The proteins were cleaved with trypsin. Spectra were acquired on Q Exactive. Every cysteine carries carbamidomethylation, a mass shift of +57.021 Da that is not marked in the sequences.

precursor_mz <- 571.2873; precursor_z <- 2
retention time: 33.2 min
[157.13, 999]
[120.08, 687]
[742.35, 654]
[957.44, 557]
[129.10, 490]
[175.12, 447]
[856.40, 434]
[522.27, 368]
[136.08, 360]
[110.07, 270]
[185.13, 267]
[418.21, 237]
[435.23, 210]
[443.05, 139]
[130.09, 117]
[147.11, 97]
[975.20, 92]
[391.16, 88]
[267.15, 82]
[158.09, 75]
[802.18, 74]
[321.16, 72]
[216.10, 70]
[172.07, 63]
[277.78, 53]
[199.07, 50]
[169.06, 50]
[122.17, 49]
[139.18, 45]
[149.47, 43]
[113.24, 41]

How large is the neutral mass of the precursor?
A neutral mass of 1140.560 Da follows from (m/z − 1.00728) × 2.

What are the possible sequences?
AITNGYSPYR, high, 99%

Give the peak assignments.
157.13 = a2, 742.35 = y6, 957.44 = y8, 175.12 = y1, 856.40 = y7, 522.27 = y4, 136.08 = Imm-Y, 185.13 = b2, 418.21 = y3-NH3, 435.23 = y3, 158.09 = y1-NH3, 321.16 = y2-NH3, 216.10 = internal TN, 172.07 = internal NG

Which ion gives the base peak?
That peak, m/z 157.13, is a2: the first 2 residues (AI), charge 1+, minus CO.

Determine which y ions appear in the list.
y1, y3, y4, y6, y7 and y8.

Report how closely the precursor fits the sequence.
Calculated m/z: 571.2855; error: +3.2 ppm.

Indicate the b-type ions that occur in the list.
b2.